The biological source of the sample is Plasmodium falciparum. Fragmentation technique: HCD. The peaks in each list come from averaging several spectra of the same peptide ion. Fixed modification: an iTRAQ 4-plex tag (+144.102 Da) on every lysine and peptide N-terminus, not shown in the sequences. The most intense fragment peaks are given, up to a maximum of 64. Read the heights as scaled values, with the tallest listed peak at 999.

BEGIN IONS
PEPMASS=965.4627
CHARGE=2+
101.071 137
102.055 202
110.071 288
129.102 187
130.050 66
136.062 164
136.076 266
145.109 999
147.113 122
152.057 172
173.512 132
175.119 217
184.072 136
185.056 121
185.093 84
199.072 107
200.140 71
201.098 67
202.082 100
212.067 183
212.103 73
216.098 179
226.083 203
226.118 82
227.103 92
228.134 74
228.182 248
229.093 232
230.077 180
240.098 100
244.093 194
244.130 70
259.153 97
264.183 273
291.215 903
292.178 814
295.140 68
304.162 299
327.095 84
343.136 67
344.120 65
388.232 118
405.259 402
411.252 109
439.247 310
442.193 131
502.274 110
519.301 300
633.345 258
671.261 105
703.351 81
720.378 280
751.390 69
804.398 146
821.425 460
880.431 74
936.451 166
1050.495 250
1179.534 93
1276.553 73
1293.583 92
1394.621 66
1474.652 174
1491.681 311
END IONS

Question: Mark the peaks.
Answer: 291.215 y1, 405.259 y2, 519.301 y3, 633.345 y4, 720.378 y5, 821.425 y6, 936.451 y7, 1050.495 y8, 1179.534 y9, 1293.583 y10, 1394.621 y11, 1491.681 y12, 292.178 b1, 439.247 b2, 751.390 b5, 880.431 b6, 388.232 y2-NH3, 502.274 y3-NH3, 703.351 y5-NH3, 804.398 y6-NH3, 1276.553 y10-NH3, 1474.652 y12-NH3, 264.183 a1, 411.252 a2, 184.072 SN-H2O internal, 201.098 NN-CO internal, 202.082 SN internal, 216.098 TN internal, 226.083 NE-H2O internal, 229.093 NN internal, 230.077 ND internal, 244.093 NE internal, 343.136 NNN internal, 442.193 PTNE internal, 671.261 PTNEND internal, 102.055 imm. E, 145.109 intact tag

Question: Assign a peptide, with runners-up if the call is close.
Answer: FFPTNENDTSNNNK (prob. 0.99)

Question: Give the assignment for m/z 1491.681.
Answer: That peak, m/z 1491.681, is y12: the last 12 residues (PTNENDTSNNNK), charge 1+.

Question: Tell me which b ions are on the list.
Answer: b1, b2, b5 and b6.